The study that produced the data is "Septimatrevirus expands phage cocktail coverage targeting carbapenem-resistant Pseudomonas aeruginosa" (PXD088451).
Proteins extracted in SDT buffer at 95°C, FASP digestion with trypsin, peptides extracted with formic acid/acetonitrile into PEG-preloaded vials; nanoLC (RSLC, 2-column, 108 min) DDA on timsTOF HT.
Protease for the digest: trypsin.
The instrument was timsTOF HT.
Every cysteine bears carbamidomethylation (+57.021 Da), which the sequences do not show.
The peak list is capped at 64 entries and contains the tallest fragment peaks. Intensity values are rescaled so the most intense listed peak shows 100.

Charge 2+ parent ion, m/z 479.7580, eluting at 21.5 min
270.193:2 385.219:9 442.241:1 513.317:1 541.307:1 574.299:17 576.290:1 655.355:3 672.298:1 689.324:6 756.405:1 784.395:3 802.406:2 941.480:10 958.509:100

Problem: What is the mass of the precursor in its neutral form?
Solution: Subtract 1.00728 from the m/z and multiply the result by 2: 957.501 Da.

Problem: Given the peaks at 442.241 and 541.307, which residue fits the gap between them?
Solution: The residue matching the gap of 99.066 is valine (V), residue mass 99.068.

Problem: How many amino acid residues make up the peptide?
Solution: It has 8 residues.

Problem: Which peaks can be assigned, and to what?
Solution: 574.299: y5, 689.324: y6, 802.406: y7, 270.193: b2, 385.219: b3, 442.241: b4, 541.307: b5, 655.355: b6, 784.395: b7, 672.298: y6-NH3, 513.317: a5, 756.405: a7, 958.509: parent

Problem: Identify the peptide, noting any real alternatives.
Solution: RLN(deam)GVNER
P(correct): 0.99
Competing matches: -